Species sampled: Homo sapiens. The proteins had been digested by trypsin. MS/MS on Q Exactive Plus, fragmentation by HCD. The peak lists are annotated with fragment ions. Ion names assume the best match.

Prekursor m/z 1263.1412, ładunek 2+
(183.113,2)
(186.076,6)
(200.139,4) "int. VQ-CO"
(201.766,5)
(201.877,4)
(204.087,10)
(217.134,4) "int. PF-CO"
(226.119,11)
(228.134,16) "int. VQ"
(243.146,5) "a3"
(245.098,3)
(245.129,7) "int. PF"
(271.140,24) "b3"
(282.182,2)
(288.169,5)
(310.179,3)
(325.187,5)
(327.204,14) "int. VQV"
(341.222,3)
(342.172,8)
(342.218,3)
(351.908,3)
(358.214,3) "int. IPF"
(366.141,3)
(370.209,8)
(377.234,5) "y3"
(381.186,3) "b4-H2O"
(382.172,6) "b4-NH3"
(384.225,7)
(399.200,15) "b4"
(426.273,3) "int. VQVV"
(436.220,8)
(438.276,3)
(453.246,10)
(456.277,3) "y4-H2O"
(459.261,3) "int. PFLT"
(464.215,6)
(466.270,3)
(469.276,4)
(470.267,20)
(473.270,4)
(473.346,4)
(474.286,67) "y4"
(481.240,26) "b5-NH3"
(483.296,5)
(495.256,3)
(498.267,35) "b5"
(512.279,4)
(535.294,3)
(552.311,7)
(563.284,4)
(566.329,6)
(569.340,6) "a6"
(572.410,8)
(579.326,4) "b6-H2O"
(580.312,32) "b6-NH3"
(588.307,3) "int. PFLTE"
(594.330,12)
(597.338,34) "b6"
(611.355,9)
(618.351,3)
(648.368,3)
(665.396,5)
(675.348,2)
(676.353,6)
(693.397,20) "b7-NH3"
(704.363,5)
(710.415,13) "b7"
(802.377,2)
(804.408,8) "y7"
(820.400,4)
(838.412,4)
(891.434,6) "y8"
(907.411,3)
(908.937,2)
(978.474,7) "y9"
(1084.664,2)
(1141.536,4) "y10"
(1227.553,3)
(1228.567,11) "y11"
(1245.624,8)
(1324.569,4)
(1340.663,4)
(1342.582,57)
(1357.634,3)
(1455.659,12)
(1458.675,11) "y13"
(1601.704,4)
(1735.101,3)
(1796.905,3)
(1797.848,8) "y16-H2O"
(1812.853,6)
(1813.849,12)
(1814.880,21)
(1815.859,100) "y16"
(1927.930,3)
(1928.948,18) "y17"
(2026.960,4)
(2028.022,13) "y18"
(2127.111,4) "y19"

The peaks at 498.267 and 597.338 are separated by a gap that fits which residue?
Difference 99.071, in line with valine (V) (residue mass 99.068).

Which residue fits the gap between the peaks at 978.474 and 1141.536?
They sit 163.062 apart, and that matches tyrosine (Y) (residue mass 163.063).

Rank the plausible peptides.
GNVQVVIPFLTESYSSSQDPPEK(+4)
How sure: strong
Runners-up: n/a

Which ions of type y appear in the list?
y3, y4, y7, y8, y9, y10, y11, y13, y16, y17, y18 and y19.

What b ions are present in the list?
b3, b4, b5, b6 and b7.

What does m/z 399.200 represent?
Peak at m/z 399.200, assigned b4: the first 4 residues (GNVQ), charge 1+.